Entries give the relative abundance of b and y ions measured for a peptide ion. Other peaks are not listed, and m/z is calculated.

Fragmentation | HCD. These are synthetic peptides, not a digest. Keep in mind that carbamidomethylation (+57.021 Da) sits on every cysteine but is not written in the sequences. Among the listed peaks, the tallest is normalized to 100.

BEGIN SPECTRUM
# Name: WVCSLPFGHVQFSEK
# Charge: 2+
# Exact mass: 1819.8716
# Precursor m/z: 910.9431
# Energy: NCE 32
peak,peak_mz,I,Ion
1,147.113,5.3,y1
2,276.155,2.4,y2
3,286.155,25.6,b2
4,363.187,8.6,y3
5,446.186,15.5,b3
6,510.256,8.0,y4
7,533.218,6.0,b4
8,539.769,0.7,y9(2+)
9,588.296,12.8,y10(2+)
10,638.314,11.5,y5
11,644.838,3.6,y11(2+)
12,646.302,4.4,b5
13,656.319,0.9,b11(2+)
14,737.383,9.5,y6
15,768.369,13.6,y13(2+)
16,817.903,3.4,y14(2+)
17,874.442,6.0,y7
18,931.463,12.3,y8
19,1078.532,5.1,y9
20,1084.503,2.0,b9
21,1175.584,100.0,y10
22,1183.572,1.7,b10
23,1288.668,7.6,y11
24,1311.630,1.3,b11
25,1375.700,10.4,y12
26,1458.699,1.4,b12
27,1535.731,15.3,y13
28,1545.731,0.9,b13
29,1634.800,1.2,y14
END SPECTRUM

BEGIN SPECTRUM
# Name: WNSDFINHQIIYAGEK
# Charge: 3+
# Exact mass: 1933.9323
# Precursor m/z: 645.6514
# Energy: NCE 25
peak,peak_mz,I,Ion
1,147.113,4.5,y1
2,276.155,1.4,y2
3,301.130,16.2,b2
4,333.177,5.3,y3
5,340.684,1.1,y6(2+)
6,388.162,2.2,b3
7,404.214,6.6,y4
8,461.256,0.6,y8(2+)
9,503.188,0.8,b4
10,507.725,1.8,b8(2+)
11,529.785,9.0,y9(2+)
12,567.277,13.8,y5
13,571.754,1.9,b9(2+)
14,586.807,21.9,y10(2+)
15,628.296,5.8,b10(2+)
16,643.349,24.6,y11(2+)
17,650.257,0.8,b5
18,680.361,18.1,y6
19,684.838,0.7,b11(2+)
20,716.883,32.2,y12(2+)
21,766.370,1.8,b12(2+)
22,774.396,23.9,y13(2+)
23,793.445,12.2,y7
24,817.912,100.0,y14(2+)
25,830.399,0.5,b14(2+)
26,874.934,63.5,y15(2+)
27,877.384,1.0,b7
28,894.921,5.3,b15(2+)
29,921.504,8.1,y8
30,1058.563,2.8,y9
31,1172.606,3.7,y10
32,1285.690,0.8,y11
END SPECTRUM

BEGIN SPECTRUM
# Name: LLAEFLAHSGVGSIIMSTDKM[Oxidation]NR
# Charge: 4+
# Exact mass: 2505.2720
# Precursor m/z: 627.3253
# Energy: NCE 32
peak,peak_mz,I,Ion
1,175.119,16.1,y1
2,227.175,66.1,b2
3,282.650,9.6,y4(2+)
4,298.213,14.4,b3
5,340.163,5.8,y5(2+)
6,390.687,5.1,y6(2+)
7,434.203,6.1,y7(2+)
8,499.723,19.0,y8(2+)
9,556.265,18.7,y9(2+)
10,564.292,14.6,y4
11,583.619,18.5,y16(3+)
12,607.298,11.5,y17(3+)
13,656.323,19.6,y11(2+)
14,684.834,10.4,y12(2+)
15,694.015,30.1,y19(3+)
16,698.385,8.1,b14(2+)
17,734.368,6.5,y13(2+)
18,737.030,12.8,y20(3+)
19,740.046,25.3,b21(3+)
20,760.709,100.0,y21(3+)
21,762.879,16.0,y14(2+)
22,780.367,17.1,y6
23,798.403,26.7,y22(3+)
24,806.395,42.3,y15(2+)
25,867.399,42.1,y7
26,874.925,41.7,y16(2+)
27,910.443,28.9,y17(2+)
28,966.985,9.8,y18(2+)
29,998.439,50.7,y8
30,1111.523,14.1,y9
31,1282.679,11.5,b13
END SPECTRUM

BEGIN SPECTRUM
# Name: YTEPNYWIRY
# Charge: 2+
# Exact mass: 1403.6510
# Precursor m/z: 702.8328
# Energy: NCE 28
peak,peak_mz,I,Ion
1,182.081,1.8,y1
2,265.118,24.7,b2
3,338.182,22.7,y2
4,394.161,6.0,b3
5,400.708,0.4,y5(2+)
6,451.266,17.2,y3
7,457.730,0.9,y6(2+)
8,491.214,0.4,b4
9,506.256,54.9,y7(2+)
10,570.777,2.9,y8(2+)
11,605.257,1.0,b5
12,612.296,2.2,b9(2+)
13,621.301,0.7,y9(2+)
14,637.346,25.8,y4
15,768.320,1.5,b6
16,800.409,11.3,y5
17,914.452,8.1,y6
18,954.399,0.5,b7
19,1011.505,100.0,y7
20,1067.483,0.5,b8
21,1140.547,24.3,y8
22,1223.584,0.7,b9
23,1241.595,7.3,y9
END SPECTRUM

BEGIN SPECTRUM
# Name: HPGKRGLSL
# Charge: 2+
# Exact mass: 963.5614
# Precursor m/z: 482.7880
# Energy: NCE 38
peak,peak_mz,I,Ion
1,110.071,100.0,immonium H
2,132.102,2.9,y1
3,219.134,3.5,y2
4,235.119,27.1,b2
5,365.732,1.7,y7(2+)
6,414.259,22.6,y8(2+)
7,417.241,21.6,b8(2+)
8,545.341,2.9,y5
9,673.436,6.1,y6
10,730.457,30.7,y7
11,827.510,85.9,y8
END SPECTRUM